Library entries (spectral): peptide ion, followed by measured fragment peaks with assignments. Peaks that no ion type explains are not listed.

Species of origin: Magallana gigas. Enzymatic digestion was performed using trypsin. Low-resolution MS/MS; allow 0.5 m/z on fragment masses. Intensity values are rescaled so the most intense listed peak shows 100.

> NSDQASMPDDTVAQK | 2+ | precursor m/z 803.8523
    346.2 = 3.44 y3
    445.3 = 2.87 y4
    488.2 = 3.77 a5
    499.1 = 3.27 b5-NH3
    516.1 = 6.86 b5
    585.2 = 4.11 b6-H2O
    603.2 = 5.20 b6
    716.2 = 25.00 b7-H2O
    734.2 = 23.18 b7
    735.2 = 3.96 b7 isotope
    759.3 = 2.94 y7-NH3
    795.0 = 16.09 p-H2O++
    873.4 = 100.00 y8
    874.4 = 37.94 y8 isotope
    1004.4 = 21.30 y9
    1005.4 = 7.92 y9 isotope
    1091.4 = 26.32 y10
    1092.4 = 11.02 y10 isotope
    1162.4 = 10.05 y11
    1163.4 = 3.45 y11 isotope
    1460.6 = 3.10 b14
How sure: firm

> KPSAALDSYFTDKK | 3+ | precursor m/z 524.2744
    226.2 = 3.59 b2
    275.3 = 27.03 y2
    385.9 = 3.67 b8++
    444.7 = 22.66 y7++
    455.3 = 4.91 b5
    481.8 = 9.69 y13+++
    491.4 = 11.52 y4
    518.4 = 17.48 p-H2O+++
    568.5 = 6.80 b6
    638.4 = 27.32 y5
    649.1 = 24.16 b12++
    673.6 = 13.59 y12++
    683.4 = 11.16 b7
    684.5 = 6.32 b7 isotope
    713.2 = 11.85 b13++ or y13-H2O++
    722.1 = 100.00 y13++
    770.5 = 7.13 b8
    771.6 = 3.46 b8 isotope
    933.5 = 6.25 b9
    934.5 = 4.37 b9 isotope
How sure: firm